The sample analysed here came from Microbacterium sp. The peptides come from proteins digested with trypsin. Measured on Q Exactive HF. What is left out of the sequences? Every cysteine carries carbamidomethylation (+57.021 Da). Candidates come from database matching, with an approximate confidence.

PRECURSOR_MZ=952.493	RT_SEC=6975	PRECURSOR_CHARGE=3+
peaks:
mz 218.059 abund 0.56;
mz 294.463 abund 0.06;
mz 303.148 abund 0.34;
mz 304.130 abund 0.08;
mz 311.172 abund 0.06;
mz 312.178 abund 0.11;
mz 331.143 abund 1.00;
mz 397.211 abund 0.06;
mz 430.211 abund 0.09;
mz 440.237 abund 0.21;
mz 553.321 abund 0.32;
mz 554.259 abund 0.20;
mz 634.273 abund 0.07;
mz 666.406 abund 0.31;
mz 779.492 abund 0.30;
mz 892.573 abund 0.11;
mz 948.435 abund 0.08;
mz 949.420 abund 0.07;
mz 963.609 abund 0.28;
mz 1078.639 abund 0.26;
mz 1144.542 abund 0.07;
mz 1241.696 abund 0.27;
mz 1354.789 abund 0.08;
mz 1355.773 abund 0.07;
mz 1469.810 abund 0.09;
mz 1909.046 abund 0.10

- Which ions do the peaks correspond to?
  312.178 → y2 +HR
440.237 → y3 +Q
553.321 → y4 +L
666.406 → y5 +L
779.492 → y6 +L
892.573 → y7 +L
963.609 → y8 +A
1078.639 → y9 +D
1241.696 → y10 +Y
1354.789 → y11 +I
1469.810 → y12 +D
218.059 → b2 +CG
331.143 → b3 +I
430.211 → b4 +V
634.273 → b6 +GM[+15.9949]
948.435 → b10
1144.542 → b12 +PV
303.148 → a3
304.130 → internal VGM[+15.9949]
311.172 → internal PVN
554.259 → internal PVNQD

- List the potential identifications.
  CGIVGM[+15.9949]VGSAPVNQDIYDALLLLQHR
Probability: 0.99

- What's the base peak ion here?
  mz=331.143; ion=b3; description=the first 3 residues (CGI), charge 1+